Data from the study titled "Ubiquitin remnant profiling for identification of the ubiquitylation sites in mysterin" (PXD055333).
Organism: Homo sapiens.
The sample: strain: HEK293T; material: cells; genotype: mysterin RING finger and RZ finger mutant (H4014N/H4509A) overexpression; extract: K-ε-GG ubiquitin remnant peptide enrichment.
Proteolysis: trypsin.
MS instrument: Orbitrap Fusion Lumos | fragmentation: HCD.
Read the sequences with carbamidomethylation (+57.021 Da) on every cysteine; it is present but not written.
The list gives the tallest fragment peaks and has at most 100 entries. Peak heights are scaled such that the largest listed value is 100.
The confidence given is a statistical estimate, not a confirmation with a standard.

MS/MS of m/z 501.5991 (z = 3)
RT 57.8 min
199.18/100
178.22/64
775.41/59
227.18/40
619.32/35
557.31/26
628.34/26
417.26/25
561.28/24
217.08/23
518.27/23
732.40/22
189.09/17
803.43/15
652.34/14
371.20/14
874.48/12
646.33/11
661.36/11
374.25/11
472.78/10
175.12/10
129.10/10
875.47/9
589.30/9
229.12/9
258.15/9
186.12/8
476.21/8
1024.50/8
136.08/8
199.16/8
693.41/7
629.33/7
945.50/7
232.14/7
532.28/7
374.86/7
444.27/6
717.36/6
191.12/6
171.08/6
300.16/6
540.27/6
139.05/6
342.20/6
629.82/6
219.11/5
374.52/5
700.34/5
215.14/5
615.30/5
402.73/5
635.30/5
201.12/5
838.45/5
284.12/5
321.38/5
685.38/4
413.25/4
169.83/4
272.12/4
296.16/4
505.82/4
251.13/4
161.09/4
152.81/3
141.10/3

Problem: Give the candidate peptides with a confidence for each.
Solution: SEVELAAALSDK(gg)R (confidence 99%)

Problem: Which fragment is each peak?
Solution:
619.32	y4
417.26	y2
217.08	b2
732.40	y5
189.09	a2
803.43	y6
874.48	y7
175.12	y1
945.50	y8
532.28	y3
540.27	b5-H2O
342.20	internal VEL
700.34	b7

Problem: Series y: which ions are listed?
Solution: y1, y2, y3, y4, y5, y6, y7 and y8.

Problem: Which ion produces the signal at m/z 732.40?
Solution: The m/z 732.40 peak is y5, meaning the last 5 residues (LSDKR), charge 1+.

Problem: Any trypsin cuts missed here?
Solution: No, none.